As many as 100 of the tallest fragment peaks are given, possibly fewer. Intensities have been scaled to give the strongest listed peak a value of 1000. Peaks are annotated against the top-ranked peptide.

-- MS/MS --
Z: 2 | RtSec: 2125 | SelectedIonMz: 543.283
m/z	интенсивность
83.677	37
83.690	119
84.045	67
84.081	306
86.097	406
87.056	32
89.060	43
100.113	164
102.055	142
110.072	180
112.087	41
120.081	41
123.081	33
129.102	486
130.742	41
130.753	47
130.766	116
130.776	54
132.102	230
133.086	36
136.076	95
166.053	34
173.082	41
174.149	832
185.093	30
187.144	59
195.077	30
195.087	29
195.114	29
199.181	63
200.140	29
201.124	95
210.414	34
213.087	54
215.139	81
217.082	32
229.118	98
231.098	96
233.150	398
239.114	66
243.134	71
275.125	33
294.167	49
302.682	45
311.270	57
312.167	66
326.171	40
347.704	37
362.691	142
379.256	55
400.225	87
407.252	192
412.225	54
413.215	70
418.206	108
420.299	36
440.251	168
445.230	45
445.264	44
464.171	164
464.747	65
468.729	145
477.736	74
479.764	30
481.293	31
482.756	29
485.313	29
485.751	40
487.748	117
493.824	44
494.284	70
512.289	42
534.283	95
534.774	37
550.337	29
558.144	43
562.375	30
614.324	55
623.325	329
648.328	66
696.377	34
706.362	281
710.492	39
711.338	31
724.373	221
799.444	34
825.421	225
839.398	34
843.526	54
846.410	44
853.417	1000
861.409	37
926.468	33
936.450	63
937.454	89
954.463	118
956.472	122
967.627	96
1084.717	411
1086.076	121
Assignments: 84.045: Imm-E-H2O, 86.097: Imm-L/I, 102.055: Imm-E, 110.072: Imm-H, 112.087: Imm-R-NH3, 132.102: y1, 201.124: int IS, 213.087: int ET-H2O, 215.139: y2-H2O, 217.082: int SE, 231.098: int ET, 233.150: y2, 294.167: b2, 312.167: b5(2+), 362.691: b6(2+), 379.256: a3, 407.252: b3, 418.206: b7-H2O(2+), 445.230: y4-H2O, 468.729: b8-H2O(2+), 477.736: b8(2+), 494.284: b4, 534.283: parent-H2O(2+), 534.774: parent-NH3(2+), 623.325: b5, 696.377: a6, 706.362: b6-H2O, 724.373: b6, 825.421: a7, 853.417: b7, 926.468: a8, 936.450: b8-H2O, 954.463: b8
Ranking:
1. RHISETETL: almost certain
Molecular formula: C45H76N14O17
Calculated mass: 1084.5513 Da
Cleavages seen: 7 of 8
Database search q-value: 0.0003
Source protein: A-kinase anchor protein 9 (AKAP9, Q99996)
Location: 2845-2853
Observed mass: 1084.551 Da

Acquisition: The sample was sourced from Homo sapiens. Proteolytic digestion was not part of the sample preparation. Spectra were acquired on orbitrap.